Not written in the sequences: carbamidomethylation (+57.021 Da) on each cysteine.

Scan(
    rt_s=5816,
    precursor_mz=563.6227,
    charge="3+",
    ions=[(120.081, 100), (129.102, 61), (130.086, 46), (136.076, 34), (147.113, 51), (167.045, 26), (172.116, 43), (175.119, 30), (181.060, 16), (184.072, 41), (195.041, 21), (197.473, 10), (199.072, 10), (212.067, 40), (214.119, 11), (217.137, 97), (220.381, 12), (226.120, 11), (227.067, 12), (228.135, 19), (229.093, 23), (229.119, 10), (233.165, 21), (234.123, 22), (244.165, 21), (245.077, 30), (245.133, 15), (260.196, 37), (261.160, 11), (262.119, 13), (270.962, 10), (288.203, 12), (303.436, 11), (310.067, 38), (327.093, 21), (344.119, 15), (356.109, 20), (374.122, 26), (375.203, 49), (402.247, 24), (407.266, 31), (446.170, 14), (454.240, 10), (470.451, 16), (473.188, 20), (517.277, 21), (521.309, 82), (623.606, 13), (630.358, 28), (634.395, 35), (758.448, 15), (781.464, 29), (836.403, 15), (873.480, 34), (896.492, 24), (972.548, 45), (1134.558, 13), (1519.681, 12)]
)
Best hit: MLEDEVVDKIDNLR
Assignment confidence: 0.99
Modifications: none; Elemental formula: C71H121N19O26S; Calculated monoisotopic mass: 1687.8451 Da; Backbone bonds with an ion: 9 of 13; Observed mass: 1687.846 Da; Order not fixed by the main ion series: M1-L2, E3-V6
Explained peaks: y1 175.119; y2 288.203; y3 402.247; y4 517.277; y5 630.358; y6 758.448; y7 873.480; y8 972.548; b2 245.133; a2 217.137; EDE-H2O internal 356.109; EDE internal 374.122; EDEV internal 473.188

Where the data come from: Experimental condition: organism: Clostridium kluyveri-dominated enrichment culture; material: cell pellet; medium: mineral medium. enzyme=trypsin. The instrument in this experiment was Q Exactive; ions were fragmented by HCD.